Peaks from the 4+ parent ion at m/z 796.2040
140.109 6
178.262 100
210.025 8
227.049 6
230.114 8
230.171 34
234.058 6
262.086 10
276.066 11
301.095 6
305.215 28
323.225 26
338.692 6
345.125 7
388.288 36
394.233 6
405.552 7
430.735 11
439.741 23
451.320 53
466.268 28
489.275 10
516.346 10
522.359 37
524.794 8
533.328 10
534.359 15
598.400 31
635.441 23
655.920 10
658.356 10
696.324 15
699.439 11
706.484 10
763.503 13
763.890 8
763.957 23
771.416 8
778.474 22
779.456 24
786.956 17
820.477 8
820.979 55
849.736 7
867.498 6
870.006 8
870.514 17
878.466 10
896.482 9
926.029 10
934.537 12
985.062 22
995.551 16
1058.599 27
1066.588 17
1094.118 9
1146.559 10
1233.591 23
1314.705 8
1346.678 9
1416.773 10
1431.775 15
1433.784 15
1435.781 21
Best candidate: K[+304.2071]TC[+57.0215]TTVAFTQVNSEDK[+304.2071]GALAK[+304.2071]
Estimated confidence: 99%
Other candidates: n/a
PTMs: a TMTpro tag on K1, carbamidomethylation on C3, a TMTpro tag on K16 and a TMTpro tag on K21; Precursor mass error: +7.4 ppm; Bonds covered: 16 of 20; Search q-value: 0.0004; Protein match: Large ribosomal subunit protein eL8 (Rpl7a, P12970); Residues: 197-217; Order not fixed by the main ion series: K1-T2, C3-T5, S13-E14
Fragment annotation: 820.979 is y10²⁺; 451.320 is y1; 522.359 is y2; 598.400 is y6²⁺; 305.215 is tag ion; 1058.599 is y14²⁺; 763.957 is y9²⁺; 635.441 is y3; 439.741 is b5-H2O²⁺; 985.062 is y13²⁺; 870.514 is y11²⁺; 1066.588 is b7; 995.551 is b6; 534.359 is b2; 763.503 is y5; 934.537 is y12²⁺; 878.466 is b5-H2O; 516.346 is b2-H2O; 926.029 is y12-NH3²⁺; 489.275 is b6-H2O²⁺; 655.920 is y7²⁺; 706.484 is y4; 262.086 is int. TC[+57.0215]; 1094.118 is y15²⁺; 896.482 is b5; 771.416 is b11²⁺; 230.114 is int. TQ; 524.794 is b7-H2O²⁺; 1314.705 is b9; 338.692 is b3-H2O²⁺

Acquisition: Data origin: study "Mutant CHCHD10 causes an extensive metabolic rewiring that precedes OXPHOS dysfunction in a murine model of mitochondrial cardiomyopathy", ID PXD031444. Species sampled: Mus musculus. Conditions of this sample: material: heart. The digestion used trypsin. Precursors were fragmented using HCD; instrument: Orbitrap Fusion Lumos.